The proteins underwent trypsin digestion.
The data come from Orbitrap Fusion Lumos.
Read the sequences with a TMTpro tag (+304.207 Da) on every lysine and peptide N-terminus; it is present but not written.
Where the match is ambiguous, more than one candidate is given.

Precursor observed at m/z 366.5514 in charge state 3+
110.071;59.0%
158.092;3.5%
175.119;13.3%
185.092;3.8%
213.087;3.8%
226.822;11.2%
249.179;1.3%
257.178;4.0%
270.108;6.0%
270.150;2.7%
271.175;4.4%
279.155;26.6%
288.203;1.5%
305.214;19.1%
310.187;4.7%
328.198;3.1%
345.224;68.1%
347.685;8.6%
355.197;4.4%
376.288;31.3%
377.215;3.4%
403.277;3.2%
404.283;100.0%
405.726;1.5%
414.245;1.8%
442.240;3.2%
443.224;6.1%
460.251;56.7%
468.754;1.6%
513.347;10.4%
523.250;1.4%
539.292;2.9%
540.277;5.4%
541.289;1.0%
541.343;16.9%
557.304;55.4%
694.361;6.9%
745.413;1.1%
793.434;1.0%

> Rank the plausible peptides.
1) VHPN[+0.9840]GIR - 99%

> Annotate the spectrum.
404.283 (b1), 345.224 (y3), 110.071 (imm(H)), 460.251 (y4), 557.304 (y5), 376.288 (a1), 279.155 (y5 2+), 305.214 (intact tag), 541.343 (b2), 175.119 (y1), 513.347 (a2), 347.685 (y6 2+), 694.361 (y6), 443.224 (y4-NH3), 270.108 (internal PN[+0.9840]G), 540.277 (y5-NH3), 271.175 (b2 2+), 213.087 (internal PN[+0.9840]), 185.092 (internal PN[+0.9840]-CO), 158.092 (y1-NH3), 377.215 (b4 2+), 442.240 (y4-H2O), 328.198 (y3-NH3), 405.726 (b5 2+), 288.203 (y2)

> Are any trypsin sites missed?
No missed sites.

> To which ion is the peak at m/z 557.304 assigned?
The identity of the m/z 557.304 peak is y5: the last 5 residues (PNGIR), charge 1+.

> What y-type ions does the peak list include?
y1, y2, y3, y4, y5 and y6.

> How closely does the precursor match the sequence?
m/z calculated: 366.5511. Resulting error: +0.9 ppm.